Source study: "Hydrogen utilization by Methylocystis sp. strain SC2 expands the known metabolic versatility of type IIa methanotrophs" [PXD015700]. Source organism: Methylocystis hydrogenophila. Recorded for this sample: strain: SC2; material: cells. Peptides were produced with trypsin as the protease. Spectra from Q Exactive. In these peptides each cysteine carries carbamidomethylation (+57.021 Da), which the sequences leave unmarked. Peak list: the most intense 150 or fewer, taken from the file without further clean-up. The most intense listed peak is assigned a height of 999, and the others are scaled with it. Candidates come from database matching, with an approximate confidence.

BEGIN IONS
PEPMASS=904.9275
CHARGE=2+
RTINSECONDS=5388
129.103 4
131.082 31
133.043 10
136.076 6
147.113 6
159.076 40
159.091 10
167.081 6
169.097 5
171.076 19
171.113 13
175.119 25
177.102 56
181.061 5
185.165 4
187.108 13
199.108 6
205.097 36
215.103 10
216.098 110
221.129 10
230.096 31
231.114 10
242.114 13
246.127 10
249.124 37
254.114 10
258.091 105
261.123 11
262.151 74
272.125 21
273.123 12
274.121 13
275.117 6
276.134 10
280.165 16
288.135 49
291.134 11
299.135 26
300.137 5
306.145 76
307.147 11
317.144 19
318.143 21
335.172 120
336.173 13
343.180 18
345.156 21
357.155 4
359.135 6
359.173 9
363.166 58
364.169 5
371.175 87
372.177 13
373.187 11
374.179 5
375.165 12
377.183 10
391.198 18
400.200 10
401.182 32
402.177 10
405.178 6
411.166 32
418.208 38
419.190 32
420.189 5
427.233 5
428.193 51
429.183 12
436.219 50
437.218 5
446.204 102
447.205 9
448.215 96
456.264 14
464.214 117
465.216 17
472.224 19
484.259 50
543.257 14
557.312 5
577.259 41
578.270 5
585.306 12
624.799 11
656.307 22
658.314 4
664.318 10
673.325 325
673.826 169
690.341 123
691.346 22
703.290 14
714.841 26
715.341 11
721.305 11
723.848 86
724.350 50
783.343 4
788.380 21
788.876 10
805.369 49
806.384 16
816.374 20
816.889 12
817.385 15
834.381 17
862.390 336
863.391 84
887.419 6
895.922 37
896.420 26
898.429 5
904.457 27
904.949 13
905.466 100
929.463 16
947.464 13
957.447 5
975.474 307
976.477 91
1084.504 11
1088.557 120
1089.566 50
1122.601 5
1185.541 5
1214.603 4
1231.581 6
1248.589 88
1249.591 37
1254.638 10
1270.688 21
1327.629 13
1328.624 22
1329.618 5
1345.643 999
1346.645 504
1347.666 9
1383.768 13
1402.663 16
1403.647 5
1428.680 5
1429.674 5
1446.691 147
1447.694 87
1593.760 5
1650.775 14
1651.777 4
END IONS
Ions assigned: no ion series assigned
First choice: no reliable match
Observed mass: 1807.840 Da